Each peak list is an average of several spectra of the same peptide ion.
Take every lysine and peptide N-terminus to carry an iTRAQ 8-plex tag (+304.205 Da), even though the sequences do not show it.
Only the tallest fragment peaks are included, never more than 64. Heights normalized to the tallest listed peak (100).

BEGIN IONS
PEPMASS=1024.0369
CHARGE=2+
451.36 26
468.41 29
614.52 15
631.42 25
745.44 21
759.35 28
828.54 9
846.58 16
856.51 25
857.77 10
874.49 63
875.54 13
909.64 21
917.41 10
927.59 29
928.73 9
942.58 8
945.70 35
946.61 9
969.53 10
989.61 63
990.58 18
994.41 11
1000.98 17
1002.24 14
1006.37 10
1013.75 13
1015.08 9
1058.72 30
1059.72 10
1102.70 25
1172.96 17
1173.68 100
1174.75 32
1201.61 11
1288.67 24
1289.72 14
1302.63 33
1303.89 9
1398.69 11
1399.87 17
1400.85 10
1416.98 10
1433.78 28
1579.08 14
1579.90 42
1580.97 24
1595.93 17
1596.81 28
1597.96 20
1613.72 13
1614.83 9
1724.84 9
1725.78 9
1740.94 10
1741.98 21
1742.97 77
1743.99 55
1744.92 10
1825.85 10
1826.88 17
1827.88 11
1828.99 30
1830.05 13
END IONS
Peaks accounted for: 451.36 is y1 +K | 614.52 is y2 +Y | 745.44 is y3 +M | 874.49 is y4 +E | 989.61 is y5 +D | 1102.70 is y6 +I | 1201.61 is y7 +V | 1288.67 is y8 +S | 1416.98 is y9 +Q | 1579.90 is y10 +Y | 468.41 is b1 +Y | 631.42 is b2 +Y | 759.35 is b3 +Q | 846.58 is b4 +S | 945.70 is b5 +V | 1058.72 is b6 +I | 1173.68 is b7 +D | 1302.63 is b8 +E | 1433.78 is b9 +M | 1596.81 is b10 +Y | 856.51 is y4-H2O | 1399.87 is y9-NH3 | 828.54 is b4-H2O | 927.59 is b5-H2O | 1015.08 is precursor-H2O^2+ | 875.54 is y4 13C | 928.73 is b5-H2O 13C | 946.61 is b5 13C | 990.58 is y5 13C | 1059.72 is b6 13C | 1174.75 is b7 13C | 1289.72 is y8 13C | 1400.85 is y9-NH3 13C | 1580.97 is y10 13C | 1597.96 is b10 13C
Potential peptides:
1. YYQSVIDEMYK [high, 99%]
Calculated mass: 2046.0593 Da | Intensity explained: 65% | Backbone bonds with an ion: 10 of 10 | Order taken from the database: none

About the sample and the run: In terms of species, the sample is from Arabidopsis thaliana. Fragment ions were generated by CID. The fragment scans are low resolution (about ±0.5 m/z).